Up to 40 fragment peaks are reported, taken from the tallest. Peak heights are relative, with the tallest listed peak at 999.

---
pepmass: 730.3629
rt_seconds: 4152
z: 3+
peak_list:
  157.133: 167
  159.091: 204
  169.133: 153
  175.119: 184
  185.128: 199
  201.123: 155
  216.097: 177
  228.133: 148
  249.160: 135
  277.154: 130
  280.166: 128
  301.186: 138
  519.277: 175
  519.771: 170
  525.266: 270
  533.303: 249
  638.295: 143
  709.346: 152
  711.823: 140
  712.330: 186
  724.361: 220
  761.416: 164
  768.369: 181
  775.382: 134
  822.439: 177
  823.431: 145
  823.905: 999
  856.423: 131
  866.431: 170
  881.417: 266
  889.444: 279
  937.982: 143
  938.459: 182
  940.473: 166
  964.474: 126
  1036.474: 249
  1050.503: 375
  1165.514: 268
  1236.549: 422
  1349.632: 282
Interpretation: QSVLDPSILAEC[Carbamidomethyl]DLDERTK (99%)
PTMs: carbamidomethylation on C12
Elemental formula: C91H153N25O35S
Calculated mass: 2188.0682 Da
Mass error: -0.6 ppm
Bonds covered: 10 of 18
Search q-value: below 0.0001
Protein: Eukaryotic translation initiation factor 2 subunit 1 (100119627, A0A7M7G423)
Precursor neutral mass: 2188.067 Da
Order not fixed by the main ion series: Q1-S2, V3-L4, S7-I8, C12-D13, L14-D15, E16-K19
Annotation: internal-LA-CO (157.133) | internal-LA (185.128) | internal-SI (201.123) | b2 (216.097) | b5-H2O (525.266) | y4 (533.303) | b7-H2O (709.346) | prec-H2O+++ (724.361) | y6 (761.416) | y13++ (775.382) | b8-H2O (822.439) | y14++ (823.905) | y15++ (881.417) | y8 (1036.474) | y9 (1165.514) | y10 (1236.549) | y11 (1349.632)

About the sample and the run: The analysed material came from Nasonia vitripennis. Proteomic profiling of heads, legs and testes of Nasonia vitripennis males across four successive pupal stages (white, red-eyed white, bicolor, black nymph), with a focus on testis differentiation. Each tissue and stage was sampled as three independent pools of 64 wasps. The protease here was trypsin. Recorded on Q Exactive HF.